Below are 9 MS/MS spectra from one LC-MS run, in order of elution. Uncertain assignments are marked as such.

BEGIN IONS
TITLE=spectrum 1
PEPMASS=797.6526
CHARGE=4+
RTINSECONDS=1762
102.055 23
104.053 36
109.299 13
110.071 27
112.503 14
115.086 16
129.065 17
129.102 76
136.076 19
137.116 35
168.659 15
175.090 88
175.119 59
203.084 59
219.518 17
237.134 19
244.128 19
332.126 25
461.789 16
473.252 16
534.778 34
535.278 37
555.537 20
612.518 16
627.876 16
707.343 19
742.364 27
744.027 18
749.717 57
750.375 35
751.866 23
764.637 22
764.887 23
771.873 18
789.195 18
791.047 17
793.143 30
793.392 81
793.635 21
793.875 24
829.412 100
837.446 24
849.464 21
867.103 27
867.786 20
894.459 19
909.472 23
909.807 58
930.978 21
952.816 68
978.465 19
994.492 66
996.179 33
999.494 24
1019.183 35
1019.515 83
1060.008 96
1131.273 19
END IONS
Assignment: MAEEKLTHKMEANKENREAQMAAKLER selected as M+1, 90%
Observed mass: 3186.581 Da (M+1 peak)
Ion assignments: 102.06 -> Imm-E; 104.05 -> Imm-M; 110.07 -> Imm-H; 175.09 -> a2; 175.12 -> y1; 203.08 -> b2; 332.13 -> b3; 534.78 -> b9++; 535.28 -> b9++ M+1; 749.72 -> y19+++; 764.64 -> y26++++; 764.89 -> y13-NH3++; 793.14 -> parent-NH3++++; 793.39 -> parent-NH3++++ M+1; 837.45 -> y14++; 894.46 -> y15++; 909.47 -> y23+++; 909.81 -> y23+++ M+1; 994.49 -> y17++; 1019.18 -> y26+++; 1019.52 -> y26+++ M+1; 1060.01 -> y18++

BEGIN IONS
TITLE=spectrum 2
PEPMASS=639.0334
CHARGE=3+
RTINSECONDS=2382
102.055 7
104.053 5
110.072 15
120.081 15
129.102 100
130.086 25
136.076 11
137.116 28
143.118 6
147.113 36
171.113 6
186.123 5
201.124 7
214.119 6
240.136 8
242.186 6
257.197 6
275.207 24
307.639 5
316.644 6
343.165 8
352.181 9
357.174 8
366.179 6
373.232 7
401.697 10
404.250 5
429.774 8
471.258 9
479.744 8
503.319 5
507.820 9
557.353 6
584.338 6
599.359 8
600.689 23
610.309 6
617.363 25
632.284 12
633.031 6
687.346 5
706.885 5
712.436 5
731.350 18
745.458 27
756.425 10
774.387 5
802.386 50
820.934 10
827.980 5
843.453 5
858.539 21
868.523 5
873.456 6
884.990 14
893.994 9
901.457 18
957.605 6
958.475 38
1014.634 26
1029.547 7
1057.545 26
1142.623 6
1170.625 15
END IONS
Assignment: DMRQTVAVGVIKNVEKK, 99%
Precursor mass error: +3.3 ppm
Observed mass: 1914.078 Da
Ion assignments: 102.06 -> Imm-E; 104.05 -> Imm-M; 129.10 -> y1-H2O; 130.09 -> y1-NH3; 143.12 -> internal-VA-CO; 147.11 -> y1; 171.11 -> internal-VA; 186.12 -> internal-NV-CO; 201.12 -> internal-TV; 214.12 -> internal-NV; 242.19 -> internal-IK; 257.20 -> y2-H2O; 275.21 -> y2; 307.64 -> b5-H2O++; 316.64 -> b5++; 357.17 -> b6-H2O++; 366.18 -> b6++; 373.23 -> y6++; 401.70 -> b7++; 404.25 -> y3; 429.77 -> y7++; 471.26 -> internal-KNVE; 479.74 -> b9++; 503.32 -> y4; 507.82 -> y9++; 557.35 -> y10++; 600.69 -> y16+++; 617.36 -> y5; 632.28 -> b5; 633.03 -> parent-H2O+++; 706.89 -> b13++; 731.35 -> b6; 745.46 -> y6; 756.43 -> b14++; 774.39 -> a7; 802.39 -> b7; 858.54 -> y7; 873.46 -> a8; 884.99 -> b16++; 901.46 -> b8; 957.61 -> y8; 958.48 -> b9; 1014.63 -> y9; 1029.55 -> a10; 1057.55 -> b10; 1170.63 -> b11

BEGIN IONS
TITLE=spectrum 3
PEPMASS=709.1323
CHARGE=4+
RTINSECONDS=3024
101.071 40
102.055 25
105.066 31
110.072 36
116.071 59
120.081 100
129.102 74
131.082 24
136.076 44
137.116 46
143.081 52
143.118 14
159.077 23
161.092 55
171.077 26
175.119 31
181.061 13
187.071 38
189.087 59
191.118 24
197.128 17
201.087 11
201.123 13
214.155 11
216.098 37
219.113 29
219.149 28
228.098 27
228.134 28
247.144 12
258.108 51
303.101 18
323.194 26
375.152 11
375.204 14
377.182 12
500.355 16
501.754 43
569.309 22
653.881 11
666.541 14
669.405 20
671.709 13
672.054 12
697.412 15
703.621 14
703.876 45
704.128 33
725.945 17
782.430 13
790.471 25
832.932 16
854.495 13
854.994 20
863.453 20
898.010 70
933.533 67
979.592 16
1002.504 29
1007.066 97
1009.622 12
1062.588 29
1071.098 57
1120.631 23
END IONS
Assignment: STGEAFVQFASQEIAEKALKKHKER selected as M+1, 90%
Observed mass: 2832.500 Da (M+1 peak)
Ion assignments: 101.07 -> Imm-Q; 102.06 -> Imm-E; 110.07 -> Imm-H; 120.08 -> Imm-F; 131.08 -> internal-TG-CO; 159.08 -> internal-TG; 161.09 -> a2; 171.08 -> b2-H2O; 175.12 -> y1; 187.07 -> internal-GE; 189.09 -> b2; 191.12 -> internal-AF-CO; 201.09 -> internal-EA; 216.10 -> internal-SQ; 219.11 -> internal-AF; 219.15 -> internal-FV-CO; 228.10 -> b3-H2O; 228.13 -> internal-VQ; 247.14 -> internal-FV; 258.11 -> internal-QE; 375.15 -> b4; 375.20 -> internal-FVQ; 569.31 -> y4; 669.41 -> y11++; 671.71 -> y17+++; 697.41 -> y5; 725.95 -> y12++; 790.47 -> y13++; 854.50 -> y14++; 854.99 -> y14++ M+1; 898.01 -> y15++; 933.53 -> y16++; 1007.07 -> y17++; 1009.62 -> y8; 1062.59 -> y18-NH3++; 1071.10 -> y18++; 1120.63 -> y19++

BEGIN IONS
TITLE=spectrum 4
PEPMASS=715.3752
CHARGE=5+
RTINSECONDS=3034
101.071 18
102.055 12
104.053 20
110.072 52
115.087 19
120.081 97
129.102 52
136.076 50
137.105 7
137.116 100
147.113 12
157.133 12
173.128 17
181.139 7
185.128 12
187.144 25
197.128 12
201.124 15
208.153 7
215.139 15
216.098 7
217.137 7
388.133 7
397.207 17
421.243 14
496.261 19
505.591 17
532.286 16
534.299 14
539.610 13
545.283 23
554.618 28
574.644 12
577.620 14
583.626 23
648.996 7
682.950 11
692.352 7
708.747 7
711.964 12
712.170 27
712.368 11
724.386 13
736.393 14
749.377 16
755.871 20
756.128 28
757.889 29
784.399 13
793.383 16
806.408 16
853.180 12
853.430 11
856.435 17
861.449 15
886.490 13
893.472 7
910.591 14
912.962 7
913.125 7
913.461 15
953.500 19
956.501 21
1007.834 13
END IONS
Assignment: RLFDANKDRFNHFSLTLNTNHGHILVDYSK, 90%
Precursor mass error: +9.0 ppm
Observed mass: 3571.840 Da
Ion assignments: 110.07 -> Imm-H; 120.08 -> Imm-F; 129.10 -> y1-H2O; 136.08 -> Imm-Y; 147.11 -> y1; 397.21 -> y3; 505.59 -> b12+++; 532.29 -> b4; 554.62 -> b13+++; 583.63 -> b14+++; 692.35 -> y12++; 711.96 -> parent-NH3^5; 712.17 -> parent-NH3^5 M+1; 712.37 -> parent-NH3^5 M+2; 724.39 -> y6; 749.38 -> y13++; 757.89 -> b12++; 856.44 -> y15++; 956.50 -> y17++

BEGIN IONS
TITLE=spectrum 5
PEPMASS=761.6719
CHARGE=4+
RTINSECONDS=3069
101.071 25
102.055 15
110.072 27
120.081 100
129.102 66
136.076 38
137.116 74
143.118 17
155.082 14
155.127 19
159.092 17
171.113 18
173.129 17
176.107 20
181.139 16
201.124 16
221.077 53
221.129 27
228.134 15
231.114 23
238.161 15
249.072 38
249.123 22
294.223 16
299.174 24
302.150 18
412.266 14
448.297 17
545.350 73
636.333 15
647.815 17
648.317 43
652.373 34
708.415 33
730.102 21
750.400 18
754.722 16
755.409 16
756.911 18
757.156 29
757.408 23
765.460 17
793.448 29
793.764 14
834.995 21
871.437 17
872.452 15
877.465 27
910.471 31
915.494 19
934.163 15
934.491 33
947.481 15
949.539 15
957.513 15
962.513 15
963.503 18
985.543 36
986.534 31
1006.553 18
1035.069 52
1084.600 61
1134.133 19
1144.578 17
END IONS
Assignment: FTASAGIQVVGDDLTVTNPKRIAKAVNEK selected as M+1, 60%
Observed mass: 3042.658 Da (M+1 peak)
Ion assignments: 101.07 -> Imm-Q; 102.06 -> Imm-E; 120.08 -> Imm-F; 129.10 -> y1-H2O; 221.13 -> a2; 231.11 -> b2-H2O; 249.12 -> b2; 302.15 -> b3-H2O; 756.91 -> parent-H2O++++; 757.16 -> parent-NH3++++; 757.41 -> parent-NH3++++ M+1; 835.00 -> y15++; 957.51 -> b10-NH3; 1006.55 -> y18++; 1035.07 -> y19++; 1084.60 -> y20++; 1134.13 -> y21++

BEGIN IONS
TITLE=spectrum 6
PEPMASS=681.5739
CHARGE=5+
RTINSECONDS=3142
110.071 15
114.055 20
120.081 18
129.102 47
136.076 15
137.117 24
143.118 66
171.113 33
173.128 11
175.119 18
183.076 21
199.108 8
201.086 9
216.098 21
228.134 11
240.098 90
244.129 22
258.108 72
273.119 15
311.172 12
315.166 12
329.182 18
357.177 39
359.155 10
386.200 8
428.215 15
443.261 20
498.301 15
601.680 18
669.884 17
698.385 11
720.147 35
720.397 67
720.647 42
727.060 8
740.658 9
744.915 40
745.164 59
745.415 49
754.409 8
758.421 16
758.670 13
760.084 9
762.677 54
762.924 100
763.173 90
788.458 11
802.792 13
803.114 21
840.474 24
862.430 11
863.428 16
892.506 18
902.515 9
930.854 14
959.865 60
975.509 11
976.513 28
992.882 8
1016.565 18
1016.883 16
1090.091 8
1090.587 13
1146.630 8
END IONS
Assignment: [Acetyl]-ASGVAVSDGVIKVFNDMKVRKSSTPEEVKKR, 99%
Precursor mass error: +1.1 ppm
Observed mass: 3402.833 Da
Ion assignments: 114.06 -> b1; 120.08 -> Imm-F; 175.12 -> y1; 183.08 -> b2-H2O; 201.09 -> b2; 228.13 -> internal-GVA; 240.10 -> b3-H2O; 244.13 -> internal-SGV; 258.11 -> b3; 315.17 -> internal-SGVA; 329.18 -> a4; 357.18 -> b4; 359.16 -> internal-VSDG; 428.22 -> b5; 443.26 -> y7++; 601.68 -> y15+++; 727.06 -> y18+++; 760.08 -> y19+++; 788.46 -> y6; 840.47 -> y21+++; 892.51 -> y23+++; 930.85 -> y24+++; 959.87 -> y25+++; 992.88 -> y26+++; 1090.09 -> y18++; 1090.59 -> y18++ M+1

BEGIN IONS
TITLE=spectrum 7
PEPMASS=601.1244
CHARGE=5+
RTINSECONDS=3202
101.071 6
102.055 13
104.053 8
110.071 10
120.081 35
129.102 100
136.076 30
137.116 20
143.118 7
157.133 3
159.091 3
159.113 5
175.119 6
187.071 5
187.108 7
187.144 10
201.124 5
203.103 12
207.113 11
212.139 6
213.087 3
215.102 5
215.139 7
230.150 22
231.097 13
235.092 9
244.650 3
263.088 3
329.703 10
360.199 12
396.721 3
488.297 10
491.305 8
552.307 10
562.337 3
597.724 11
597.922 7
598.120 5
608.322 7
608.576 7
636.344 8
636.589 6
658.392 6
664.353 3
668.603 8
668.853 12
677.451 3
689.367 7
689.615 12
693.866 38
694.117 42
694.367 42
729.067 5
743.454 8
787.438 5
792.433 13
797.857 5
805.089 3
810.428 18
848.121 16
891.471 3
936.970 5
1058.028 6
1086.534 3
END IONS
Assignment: TKTEISEMNRNISRLQAEIEGLKGQR, 90%
Precursor mass error: +2.7 ppm
Observed mass: 3000.586 Da
Ion assignments: 101.07 -> Imm-Q; 102.06 -> Imm-E; 104.05 -> Imm-M; 175.12 -> y1; 212.14 -> b2-H2O; 230.15 -> b2; 244.65 -> y4++; 329.70 -> y6++; 360.20 -> y3; 488.30 -> y4; 658.39 -> y6; 787.44 -> y7; 810.43 -> y21+++; 848.12 -> y22+++

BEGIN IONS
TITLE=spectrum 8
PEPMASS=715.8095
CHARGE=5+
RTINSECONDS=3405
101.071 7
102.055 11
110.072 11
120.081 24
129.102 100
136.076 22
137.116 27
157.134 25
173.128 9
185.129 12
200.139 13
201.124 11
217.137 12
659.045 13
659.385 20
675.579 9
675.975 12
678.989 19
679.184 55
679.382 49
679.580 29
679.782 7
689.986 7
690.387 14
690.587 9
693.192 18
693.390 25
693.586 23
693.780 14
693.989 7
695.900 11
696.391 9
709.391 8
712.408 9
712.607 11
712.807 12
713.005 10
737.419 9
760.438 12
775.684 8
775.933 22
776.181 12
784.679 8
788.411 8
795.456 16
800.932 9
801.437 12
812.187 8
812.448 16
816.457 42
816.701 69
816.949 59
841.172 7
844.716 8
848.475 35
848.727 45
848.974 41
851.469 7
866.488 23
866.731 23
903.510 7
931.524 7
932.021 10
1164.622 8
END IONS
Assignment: LAKYNQLLRIEEELGSKAKFAGRNFRNPLAK, 60%
Observed mass: 3574.011 Da
Ion assignments: 101.07 -> Imm-Q; 102.06 -> Imm-E; 120.08 -> Imm-F; 129.10 -> y1-H2O; 136.08 -> Imm-Y; 157.13 -> a2; 185.13 -> b2; 200.14 -> y2-H2O; 201.12 -> y2-NH3; 659.05 -> y18+++; 659.39 -> y18+++ M+1; 695.90 -> y12++; 712.41 -> parent-NH3^5; 712.61 -> parent-NH3^5 M+1; 712.81 -> parent-NH3^5 M+2; 713.01 -> parent-NH3^5 M+3; 795.46 -> y14++; 800.93 -> b13++; 801.44 -> b13++ M+1; 848.48 -> b14-H2O++; 848.97 -> b14-NH3++; 931.52 -> y17++; 932.02 -> y17++ M+1

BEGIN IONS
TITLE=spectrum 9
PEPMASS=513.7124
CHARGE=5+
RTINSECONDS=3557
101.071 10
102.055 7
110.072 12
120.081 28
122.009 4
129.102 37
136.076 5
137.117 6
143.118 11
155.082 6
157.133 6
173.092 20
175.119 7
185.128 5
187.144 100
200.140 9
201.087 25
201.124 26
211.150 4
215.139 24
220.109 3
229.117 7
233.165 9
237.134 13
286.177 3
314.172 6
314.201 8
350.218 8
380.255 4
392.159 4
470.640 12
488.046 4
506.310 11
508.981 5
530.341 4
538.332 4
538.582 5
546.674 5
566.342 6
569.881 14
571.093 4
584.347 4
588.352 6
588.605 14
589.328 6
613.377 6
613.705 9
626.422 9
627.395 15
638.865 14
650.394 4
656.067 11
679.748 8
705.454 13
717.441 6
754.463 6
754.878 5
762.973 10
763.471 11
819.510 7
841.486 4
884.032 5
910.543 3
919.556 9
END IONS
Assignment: TLAEIAKAELDGTILKSRPLRIR, 99%
Precursor mass error: +3.2 ppm
Observed mass: 2563.526 Da
Ion assignments: 102.06 -> Imm-E; 175.12 -> y1; 187.14 -> a2; 215.14 -> b2; 286.18 -> b3; 314.17 -> internal-LAE; 380.26 -> y9+++; 470.64 -> y12+++; 508.98 -> y13+++; 546.67 -> y14+++; 569.88 -> y9++; 613.38 -> y16+++; 626.42 -> y10++; 656.07 -> y17+++; 679.75 -> y18+++; 705.45 -> y12++; 717.44 -> y19+++; 754.46 -> y13-NH3++; 762.97 -> y13++; 763.47 -> y13++ M+1; 819.51 -> y14++; 884.03 -> y15++; 910.54 -> y16-H2O++; 919.56 -> y16++

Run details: Organism of origin: Homo sapiens. Conditions of this sample: strain: MCF-7; material: cell lysate; method: SILAC, Q Exactive; silac pair: MCF-7 vs MCF-7 control. The proteins underwent trypsin digestion. Fragmentation: HCD.